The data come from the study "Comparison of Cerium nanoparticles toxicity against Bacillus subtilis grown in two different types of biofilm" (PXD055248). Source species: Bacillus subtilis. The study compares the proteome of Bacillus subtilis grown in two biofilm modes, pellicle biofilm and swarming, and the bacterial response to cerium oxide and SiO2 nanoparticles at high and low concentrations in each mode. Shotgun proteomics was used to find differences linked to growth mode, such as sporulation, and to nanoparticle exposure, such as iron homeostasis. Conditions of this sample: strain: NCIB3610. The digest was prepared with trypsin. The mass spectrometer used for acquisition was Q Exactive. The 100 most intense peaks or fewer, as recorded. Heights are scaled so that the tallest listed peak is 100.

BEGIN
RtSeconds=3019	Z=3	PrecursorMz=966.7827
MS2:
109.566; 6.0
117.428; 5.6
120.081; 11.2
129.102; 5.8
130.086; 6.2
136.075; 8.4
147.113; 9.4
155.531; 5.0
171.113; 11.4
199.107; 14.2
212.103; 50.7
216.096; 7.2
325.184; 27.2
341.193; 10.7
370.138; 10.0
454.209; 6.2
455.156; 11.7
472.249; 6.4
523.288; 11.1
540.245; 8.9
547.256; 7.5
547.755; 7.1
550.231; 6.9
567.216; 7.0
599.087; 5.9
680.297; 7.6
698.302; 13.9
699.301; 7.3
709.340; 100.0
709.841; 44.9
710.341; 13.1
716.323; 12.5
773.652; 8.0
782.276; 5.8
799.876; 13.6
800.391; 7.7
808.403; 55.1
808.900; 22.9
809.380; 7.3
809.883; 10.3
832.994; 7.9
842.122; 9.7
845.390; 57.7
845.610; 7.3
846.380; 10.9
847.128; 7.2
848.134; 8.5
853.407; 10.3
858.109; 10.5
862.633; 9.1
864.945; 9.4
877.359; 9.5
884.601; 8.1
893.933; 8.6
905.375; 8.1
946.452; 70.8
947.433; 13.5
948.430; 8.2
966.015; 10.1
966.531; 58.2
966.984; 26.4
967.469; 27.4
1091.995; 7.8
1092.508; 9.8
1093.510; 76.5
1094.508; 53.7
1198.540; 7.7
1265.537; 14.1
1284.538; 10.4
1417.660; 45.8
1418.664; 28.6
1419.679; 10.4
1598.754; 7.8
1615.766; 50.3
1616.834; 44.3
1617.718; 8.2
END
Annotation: 147.113 y1 +K; 341.193 y3 +HG; 845.390 y8; 946.452 y9 +T; 1093.510 y10 +F; 547.256 y10^2+; 1417.660 y13 +PNI; 709.340 y13^2+; 1615.766 y15 +PT; 808.403 y15^2+; 864.945 y16^2+ +L; 1091.995 y20^2+; 216.096 b3 +GGT; 716.323 b8; 129.102 y1-18; 130.086 y1-17; 1598.754 y15-17; 799.876 y15-17^2+; 370.138 b5-18; 698.302 b8-18; 1265.537 b13-18; 171.113 int(GL); 199.107 int(PT); 212.103 int(PN); 455.156 int(SYM(+15.99)G); 523.288 int(PTPNI); 120.081 immonium F; 136.075 immonium Y; 547.755 y10^2+ isotope; 699.301 b8-18 isotope; 709.841 y13^2+ isotope; 710.341 y13^2+ 2nd isotope; 808.900 y15^2+ isotope; 1094.508 y10 isotope; 1418.664 y13 isotope; 1419.679 y13 2nd isotope
Possible sequences:
1) GGTDGSQLSYM(+15.99)GLPTPNIFTGGENFHGK, 90%
Modifications: oxidation on M11 | Formula: C126H188N34O43S | Error: -0.9 ppm | Backbone bonds with an ion: 10 of 27 | Protein: Peptidase T (pepT, P55179) | Taxon: Bacillus subtilis